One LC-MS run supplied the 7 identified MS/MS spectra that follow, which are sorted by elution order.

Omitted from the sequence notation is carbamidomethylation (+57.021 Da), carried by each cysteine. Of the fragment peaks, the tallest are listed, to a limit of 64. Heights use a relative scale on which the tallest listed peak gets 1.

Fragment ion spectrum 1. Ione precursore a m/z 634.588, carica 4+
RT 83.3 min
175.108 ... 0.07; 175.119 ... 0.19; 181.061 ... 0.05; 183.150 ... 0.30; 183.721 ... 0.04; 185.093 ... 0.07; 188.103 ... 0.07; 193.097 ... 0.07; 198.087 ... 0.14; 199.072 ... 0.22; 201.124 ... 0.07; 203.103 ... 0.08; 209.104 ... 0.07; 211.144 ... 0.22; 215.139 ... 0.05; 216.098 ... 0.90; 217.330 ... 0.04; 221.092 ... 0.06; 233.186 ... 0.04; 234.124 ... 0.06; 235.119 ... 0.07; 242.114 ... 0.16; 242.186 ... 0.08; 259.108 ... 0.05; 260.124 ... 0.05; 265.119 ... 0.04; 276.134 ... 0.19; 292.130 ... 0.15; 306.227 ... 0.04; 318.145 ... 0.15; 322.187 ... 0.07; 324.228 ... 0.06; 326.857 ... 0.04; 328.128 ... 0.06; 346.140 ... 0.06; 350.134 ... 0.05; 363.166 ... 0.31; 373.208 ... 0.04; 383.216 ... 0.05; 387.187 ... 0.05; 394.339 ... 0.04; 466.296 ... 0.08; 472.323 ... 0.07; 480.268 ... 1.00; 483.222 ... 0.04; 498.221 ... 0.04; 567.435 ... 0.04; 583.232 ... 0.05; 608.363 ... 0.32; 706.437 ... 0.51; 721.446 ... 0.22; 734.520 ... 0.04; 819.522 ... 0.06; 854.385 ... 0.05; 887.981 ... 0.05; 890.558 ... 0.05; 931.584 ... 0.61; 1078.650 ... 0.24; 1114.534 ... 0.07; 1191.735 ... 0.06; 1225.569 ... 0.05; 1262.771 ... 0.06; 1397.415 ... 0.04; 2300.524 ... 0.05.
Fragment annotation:
  175.119 y1
  183.150 int. PL-CO
  188.103 a2
  198.087 b2-H2O
  199.072 b2-NH3
  209.104 int. HA
  211.144 int. PL
  215.139 int. TL
  216.098 b2
  235.119 int. PH
  242.186 int. LK
  276.134 int. FQ
  322.187 int. HAL
  324.228 int. PLL
  346.140 b3-NH3
  363.166 b3
  383.216 y3
  387.187 int. GTLD
  466.296 y8++
  480.268 y4
  608.363 y5
  721.446 y6
  931.584 y8
  1078.650 y9
  1191.735 y10
  1262.771 y11
Leading candidate: TNFQGTLDVCHALFPLLKPHAR [confident]
Calculated mass: 2534.3216 Da
Intensity explained: 67%

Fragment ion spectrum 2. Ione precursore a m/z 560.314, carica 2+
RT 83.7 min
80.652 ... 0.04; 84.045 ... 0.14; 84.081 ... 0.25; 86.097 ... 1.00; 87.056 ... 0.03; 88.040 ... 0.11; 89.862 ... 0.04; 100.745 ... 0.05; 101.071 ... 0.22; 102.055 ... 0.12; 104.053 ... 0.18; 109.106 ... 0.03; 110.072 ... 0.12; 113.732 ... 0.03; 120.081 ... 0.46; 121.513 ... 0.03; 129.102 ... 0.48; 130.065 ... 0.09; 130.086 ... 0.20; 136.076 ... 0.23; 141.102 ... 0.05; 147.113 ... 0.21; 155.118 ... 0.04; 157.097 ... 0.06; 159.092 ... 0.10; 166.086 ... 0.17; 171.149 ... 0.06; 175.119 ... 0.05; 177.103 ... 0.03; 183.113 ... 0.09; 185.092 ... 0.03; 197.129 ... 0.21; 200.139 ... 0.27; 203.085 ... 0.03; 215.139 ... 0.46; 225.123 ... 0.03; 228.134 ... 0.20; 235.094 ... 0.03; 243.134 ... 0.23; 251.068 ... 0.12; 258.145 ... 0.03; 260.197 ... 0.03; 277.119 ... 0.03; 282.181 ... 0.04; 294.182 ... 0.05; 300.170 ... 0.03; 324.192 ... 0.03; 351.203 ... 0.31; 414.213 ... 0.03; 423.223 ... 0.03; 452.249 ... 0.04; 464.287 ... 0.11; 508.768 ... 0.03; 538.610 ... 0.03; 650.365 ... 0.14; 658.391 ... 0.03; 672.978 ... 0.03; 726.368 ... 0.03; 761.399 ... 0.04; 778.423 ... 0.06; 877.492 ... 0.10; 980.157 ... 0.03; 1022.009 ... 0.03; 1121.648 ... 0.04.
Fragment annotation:
  84.045 imm E-H2O
  84.081 imm K-NH3
  86.097 imm L/I
  101.071 imm Q
  102.055 a1
  120.081 imm F
  129.102 y1-H2O
  130.086 y1-NH3
  147.113 y1
  159.092 imm W
  200.139 int. VQ-CO
  215.139 a2
  225.123 b2-H2O
  228.134 int. VQ
  243.134 b2
  294.182 y2
  300.170 int. WI
  324.192 b3-H2O
  351.203 y3
  414.213 int. VQW
  452.249 b4-H2O
  464.287 y4
  650.365 y5
  761.399 y6-NH3
  778.423 y6
  877.492 y7
Leading candidate: ELVQWIGFK [confident]
Calculated mass: 1118.6124 Da
Intensity explained: 69%

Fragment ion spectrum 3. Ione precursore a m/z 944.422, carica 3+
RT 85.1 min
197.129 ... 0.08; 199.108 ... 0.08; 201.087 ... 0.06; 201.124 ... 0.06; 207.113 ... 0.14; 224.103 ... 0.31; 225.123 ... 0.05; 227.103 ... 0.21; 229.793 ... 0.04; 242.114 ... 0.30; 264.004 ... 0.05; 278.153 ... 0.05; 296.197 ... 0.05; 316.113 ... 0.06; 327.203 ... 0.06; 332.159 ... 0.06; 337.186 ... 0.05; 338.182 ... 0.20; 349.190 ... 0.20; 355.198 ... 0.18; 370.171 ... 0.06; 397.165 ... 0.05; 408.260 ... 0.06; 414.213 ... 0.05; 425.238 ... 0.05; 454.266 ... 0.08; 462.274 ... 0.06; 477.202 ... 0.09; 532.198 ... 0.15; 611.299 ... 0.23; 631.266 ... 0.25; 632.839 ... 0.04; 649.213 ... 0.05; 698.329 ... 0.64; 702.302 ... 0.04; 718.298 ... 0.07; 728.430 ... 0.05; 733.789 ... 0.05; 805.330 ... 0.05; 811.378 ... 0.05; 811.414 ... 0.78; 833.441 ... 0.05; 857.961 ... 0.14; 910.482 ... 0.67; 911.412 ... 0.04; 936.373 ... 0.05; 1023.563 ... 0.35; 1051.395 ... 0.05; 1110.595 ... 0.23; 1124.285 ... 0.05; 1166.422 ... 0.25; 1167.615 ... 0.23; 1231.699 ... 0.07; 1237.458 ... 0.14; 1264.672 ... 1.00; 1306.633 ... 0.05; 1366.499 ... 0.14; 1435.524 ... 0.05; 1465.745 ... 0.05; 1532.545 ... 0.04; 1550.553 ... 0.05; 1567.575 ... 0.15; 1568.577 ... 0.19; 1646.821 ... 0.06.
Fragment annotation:
  201.087 int. AE
  201.124 int. SL
  207.113 a2
  224.103 int. PGS-H2O
  242.114 int. PGS
  316.113 int. DAE
  338.182 y2
  355.198 int. PGSL
  397.165 int. CHV
  454.266 int. PGSLV
  532.198 b4
  611.299 y4
  631.266 b5
  632.839 y11++
  698.329 y5
  718.298 b6
  805.330 b7
  811.414 y6
  910.482 y7
  936.373 b8
  1023.563 y8
  1051.395 b9
  1110.595 y9
  1166.422 b10
  1167.615 y10
  1237.458 b11
  1264.672 y11
  1366.499 b12
  1435.524 b13-H2O
  1465.745 y13
  1550.553 b14-NH3
  1567.575 b14
  1568.577 b14 13C
Leading candidate: SFCHVSSMDDAESNPGSLVLSCLYR [confident]
Calculated mass: 2830.2361 Da
Intensity explained: 78%

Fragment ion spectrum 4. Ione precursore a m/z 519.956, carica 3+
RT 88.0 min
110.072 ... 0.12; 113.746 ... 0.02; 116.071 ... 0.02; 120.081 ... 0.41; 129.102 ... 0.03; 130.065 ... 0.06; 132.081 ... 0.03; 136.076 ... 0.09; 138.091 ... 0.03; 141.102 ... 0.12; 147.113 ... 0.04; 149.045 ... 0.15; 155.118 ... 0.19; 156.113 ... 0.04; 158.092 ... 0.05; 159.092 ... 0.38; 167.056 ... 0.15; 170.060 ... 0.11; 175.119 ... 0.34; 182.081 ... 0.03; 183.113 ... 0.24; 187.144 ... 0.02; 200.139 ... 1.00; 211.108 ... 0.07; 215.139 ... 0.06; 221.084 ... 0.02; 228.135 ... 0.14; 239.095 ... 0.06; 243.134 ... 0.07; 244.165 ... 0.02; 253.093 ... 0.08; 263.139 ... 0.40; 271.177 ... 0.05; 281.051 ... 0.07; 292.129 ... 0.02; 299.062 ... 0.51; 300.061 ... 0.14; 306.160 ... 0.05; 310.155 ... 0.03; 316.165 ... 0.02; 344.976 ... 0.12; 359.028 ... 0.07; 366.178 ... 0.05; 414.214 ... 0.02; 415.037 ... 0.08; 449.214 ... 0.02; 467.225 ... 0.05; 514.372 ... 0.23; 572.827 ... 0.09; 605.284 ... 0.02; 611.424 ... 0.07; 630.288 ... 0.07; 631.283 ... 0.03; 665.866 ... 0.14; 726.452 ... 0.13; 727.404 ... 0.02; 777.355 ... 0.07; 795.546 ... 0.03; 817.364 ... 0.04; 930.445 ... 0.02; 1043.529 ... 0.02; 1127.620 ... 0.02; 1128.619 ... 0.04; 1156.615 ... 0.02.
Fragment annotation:
  120.081 imm F
  158.092 y1-NH3
  159.092 imm W
  175.119 y1
  200.139 a2
  211.108 b2-NH3
  228.135 b2
  271.177 y2-NH3
  414.214 b3
  514.372 y4
  572.827 y9++
  605.284 int. WFDR
  665.866 y10++
  726.452 y6
  1127.620 y9-NH3
Leading candidate: NLWFDRPDLLIR [fairly confident]
Calculated mass: 1556.8463 Da
Intensity explained: 44%

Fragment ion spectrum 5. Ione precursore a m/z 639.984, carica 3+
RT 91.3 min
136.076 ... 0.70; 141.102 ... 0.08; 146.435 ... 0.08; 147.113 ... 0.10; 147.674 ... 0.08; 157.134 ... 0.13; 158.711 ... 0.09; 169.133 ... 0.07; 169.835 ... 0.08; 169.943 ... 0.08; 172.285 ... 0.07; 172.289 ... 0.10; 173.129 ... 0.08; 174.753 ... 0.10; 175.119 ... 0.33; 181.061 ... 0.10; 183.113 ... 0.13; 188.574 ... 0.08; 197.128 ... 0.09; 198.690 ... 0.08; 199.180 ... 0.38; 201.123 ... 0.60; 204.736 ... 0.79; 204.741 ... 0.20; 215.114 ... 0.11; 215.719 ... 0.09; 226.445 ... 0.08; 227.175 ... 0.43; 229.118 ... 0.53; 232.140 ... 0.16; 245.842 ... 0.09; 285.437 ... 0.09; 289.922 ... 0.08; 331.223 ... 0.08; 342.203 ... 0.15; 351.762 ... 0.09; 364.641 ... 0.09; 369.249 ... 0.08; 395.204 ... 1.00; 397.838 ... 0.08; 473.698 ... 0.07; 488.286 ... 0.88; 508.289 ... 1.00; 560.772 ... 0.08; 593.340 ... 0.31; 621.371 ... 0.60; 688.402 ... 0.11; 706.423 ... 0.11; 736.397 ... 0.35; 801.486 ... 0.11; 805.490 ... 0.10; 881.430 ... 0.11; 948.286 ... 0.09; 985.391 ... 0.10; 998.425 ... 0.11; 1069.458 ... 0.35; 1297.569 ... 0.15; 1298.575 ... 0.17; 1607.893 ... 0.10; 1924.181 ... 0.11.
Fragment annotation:
  136.076 imm Y
  175.119 y1
  199.180 int. IL-CO
  201.123 a2
  215.114 y2-NH3
  227.175 int. IL
  229.118 b2
  232.140 y2
  342.203 b3
  395.204 y3
  508.289 y4
  621.371 y5
  736.397 y6
  998.425 b9
  1069.458 b10
  1297.569 b12
  1298.575 b12 13C
Leading candidate: LDLMDHGTDALDILYGR [confident]
Calculated mass: 1916.9302 Da
Intensity explained: 55%

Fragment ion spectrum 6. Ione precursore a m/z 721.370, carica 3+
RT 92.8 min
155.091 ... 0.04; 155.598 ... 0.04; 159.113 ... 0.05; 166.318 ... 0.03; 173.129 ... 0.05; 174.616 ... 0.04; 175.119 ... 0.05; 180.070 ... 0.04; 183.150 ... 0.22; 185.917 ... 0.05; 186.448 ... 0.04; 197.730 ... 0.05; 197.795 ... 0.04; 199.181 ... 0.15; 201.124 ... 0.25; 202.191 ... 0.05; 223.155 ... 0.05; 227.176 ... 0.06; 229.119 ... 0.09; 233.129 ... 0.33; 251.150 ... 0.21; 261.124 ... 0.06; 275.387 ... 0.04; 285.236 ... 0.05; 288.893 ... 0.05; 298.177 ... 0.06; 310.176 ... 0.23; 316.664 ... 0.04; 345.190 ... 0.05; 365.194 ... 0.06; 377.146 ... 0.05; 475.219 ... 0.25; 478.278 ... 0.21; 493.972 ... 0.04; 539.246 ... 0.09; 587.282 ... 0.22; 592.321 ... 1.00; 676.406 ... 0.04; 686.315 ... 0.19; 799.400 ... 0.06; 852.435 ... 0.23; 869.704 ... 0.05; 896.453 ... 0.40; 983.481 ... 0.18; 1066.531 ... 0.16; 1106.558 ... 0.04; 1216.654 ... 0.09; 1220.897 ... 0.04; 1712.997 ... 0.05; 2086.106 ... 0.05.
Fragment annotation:
  173.129 int. LS-CO
  201.124 int. LS
  223.155 a2
  229.119 int. DL
  251.150 b2
  261.124 y4-H2O++
  298.177 int. LSP
  310.176 y2
  345.190 b6++
  365.194 b3
  377.146 int. FND
  475.219 int. PYVD
  478.278 b4
  539.246 y4
  587.282 int. PIFND
  592.321 b5
  686.315 y5
  799.400 y6
  852.435 b7
  896.453 y7
  983.481 y8
  1066.531 b9
Leading candidate: HINLNPYVDLSPIFNDYK [confident]
Calculated mass: 2161.0844 Da
Intensity explained: 69%

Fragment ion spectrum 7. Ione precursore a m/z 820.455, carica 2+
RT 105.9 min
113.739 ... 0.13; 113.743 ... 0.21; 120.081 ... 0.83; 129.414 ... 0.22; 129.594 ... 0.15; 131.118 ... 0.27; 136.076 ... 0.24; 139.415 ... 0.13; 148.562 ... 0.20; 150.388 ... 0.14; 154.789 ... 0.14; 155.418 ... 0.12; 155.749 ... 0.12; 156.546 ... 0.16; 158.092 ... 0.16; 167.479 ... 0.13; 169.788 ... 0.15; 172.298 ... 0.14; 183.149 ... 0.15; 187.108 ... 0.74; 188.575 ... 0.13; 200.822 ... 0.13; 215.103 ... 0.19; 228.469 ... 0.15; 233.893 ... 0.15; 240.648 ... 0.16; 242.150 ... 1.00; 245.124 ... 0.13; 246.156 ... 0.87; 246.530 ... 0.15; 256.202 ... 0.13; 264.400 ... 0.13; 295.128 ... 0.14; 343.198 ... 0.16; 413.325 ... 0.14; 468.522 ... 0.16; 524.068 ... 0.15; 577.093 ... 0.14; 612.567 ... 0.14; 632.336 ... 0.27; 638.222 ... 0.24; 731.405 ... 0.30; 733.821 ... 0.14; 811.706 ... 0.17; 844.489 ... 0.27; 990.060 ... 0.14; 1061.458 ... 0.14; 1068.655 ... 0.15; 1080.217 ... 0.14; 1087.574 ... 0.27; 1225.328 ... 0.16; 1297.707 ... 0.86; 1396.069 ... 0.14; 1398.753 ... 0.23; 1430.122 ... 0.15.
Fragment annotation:
  158.092 y1-NH3
  242.150 b2
  246.156 y2
  343.198 b3
  632.336 y6
  731.405 y7
  844.489 y8
  1087.574 y10
  1297.707 y12
  1398.753 y13
Leading candidate: LQTPLNELVSALDAR [confident]
Calculated mass: 1638.8941 Da
Intensity explained: 35%

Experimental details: For digestion, trypsin was used. Mass spectrometer used: Q Exactive.